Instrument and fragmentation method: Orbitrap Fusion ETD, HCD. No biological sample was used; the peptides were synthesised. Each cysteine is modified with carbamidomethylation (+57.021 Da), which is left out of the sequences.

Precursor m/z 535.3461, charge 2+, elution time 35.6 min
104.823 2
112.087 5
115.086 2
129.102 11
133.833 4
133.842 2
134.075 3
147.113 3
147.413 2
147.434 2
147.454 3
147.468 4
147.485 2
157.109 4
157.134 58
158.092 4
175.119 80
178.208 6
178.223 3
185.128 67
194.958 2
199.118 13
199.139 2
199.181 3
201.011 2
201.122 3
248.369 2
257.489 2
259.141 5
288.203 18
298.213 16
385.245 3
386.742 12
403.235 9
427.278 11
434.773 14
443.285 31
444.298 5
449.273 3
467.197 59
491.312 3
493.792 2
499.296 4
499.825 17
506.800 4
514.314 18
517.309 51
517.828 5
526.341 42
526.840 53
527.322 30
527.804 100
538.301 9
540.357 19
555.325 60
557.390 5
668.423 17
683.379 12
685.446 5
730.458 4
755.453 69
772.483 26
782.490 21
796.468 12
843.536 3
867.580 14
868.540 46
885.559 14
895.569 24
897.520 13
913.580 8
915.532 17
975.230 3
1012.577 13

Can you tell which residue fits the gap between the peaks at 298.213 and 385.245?
Subtraction gives 87.032, which matches the residue mass of serine (S) (87.032).

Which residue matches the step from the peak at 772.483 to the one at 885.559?
gap=113.076; residue=leucine or isoleucine (L/I); residue mass=113.084

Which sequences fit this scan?
ALLSQLRIR
Est. probability: 99%
Runners-up: -

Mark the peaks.
112.087 is imm(R-NH3) | 157.109 is y1-H2O | 157.134 is a2 | 158.092 is y1-NH3 | 175.119 is y1 | 185.128 is b2 | 201.122 is internal-LS | 288.203 is y2 | 298.213 is b3 | 385.245 is b4 | 386.742 is y6²⁺ | 427.278 is y3-NH3 | 434.773 is y7-NH3²⁺ | 443.285 is y7²⁺ | 444.298 is y3 | 491.312 is y8-NH3²⁺ | 499.825 is y8²⁺ | 526.341 is parent-H2O²⁺ | 526.840 is parent-NH3²⁺ | 540.357 is y4-NH3 | 557.390 is y4 | 668.423 is y5-NH3 | 685.446 is y5 | 755.453 is y6-NH3 | 772.483 is y6 | 782.490 is b7 | 867.580 is a8 | 868.540 is y7-NH3 | 885.559 is y7 | 895.569 is b8
Probable co-eluting peptide: RGLLDQLTR, charge 2, m/z 536.32; its peaks: 517.309 is y4 | 555.325 is b5 | 683.379 is b6 | 796.468 is b7 | 897.520 is b8 | 915.532 is y8